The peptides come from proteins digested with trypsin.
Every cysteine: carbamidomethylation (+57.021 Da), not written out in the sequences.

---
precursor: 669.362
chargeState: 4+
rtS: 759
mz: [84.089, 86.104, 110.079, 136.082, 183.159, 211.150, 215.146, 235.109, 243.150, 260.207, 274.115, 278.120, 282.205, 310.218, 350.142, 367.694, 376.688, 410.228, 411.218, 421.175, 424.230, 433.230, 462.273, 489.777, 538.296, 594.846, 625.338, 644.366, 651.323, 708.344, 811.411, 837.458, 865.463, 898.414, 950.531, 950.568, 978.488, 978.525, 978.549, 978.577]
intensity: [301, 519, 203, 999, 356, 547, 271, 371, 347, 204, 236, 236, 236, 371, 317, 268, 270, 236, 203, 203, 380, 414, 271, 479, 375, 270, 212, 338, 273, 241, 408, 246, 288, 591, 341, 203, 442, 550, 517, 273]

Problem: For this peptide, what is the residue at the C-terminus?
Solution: That is lysine (K).

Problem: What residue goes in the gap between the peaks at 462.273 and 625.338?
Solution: The gap equals 163.065 and corresponds to tyrosine (Y), which has a residue mass of 163.063.

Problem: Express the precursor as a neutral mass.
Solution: Evaluating 4 × (m/z − 1.00728) gives 2673.419 Da.

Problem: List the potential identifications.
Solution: EIRDHTLLPLVLYNVSGEYAMLK, probability 99%

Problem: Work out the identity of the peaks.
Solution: {"y8+": 898.414, "b8+": 978.525, "b8++": 489.777, "b7++": 433.230, "y7+": 811.411, "b7-H2O++": 424.230, "b9++": 538.296, "int YA": 235.109, "int PLV": 310.218, "a8+": 950.531, "b11++": 644.366, "b7+": 865.463, "b5+": 651.323, "y4+": 462.273, "a2+": 215.146, "b6++": 376.688, "b10++": 594.846, "b6-H2O++": 367.694, "a7+": 837.458, "y5+": 625.338, "y2+": 260.207, "int GEYA": 421.175}

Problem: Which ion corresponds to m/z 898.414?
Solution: Peak at m/z 898.414, assigned y8+: the last 8 residues (SGEYAMLK), charge 1+.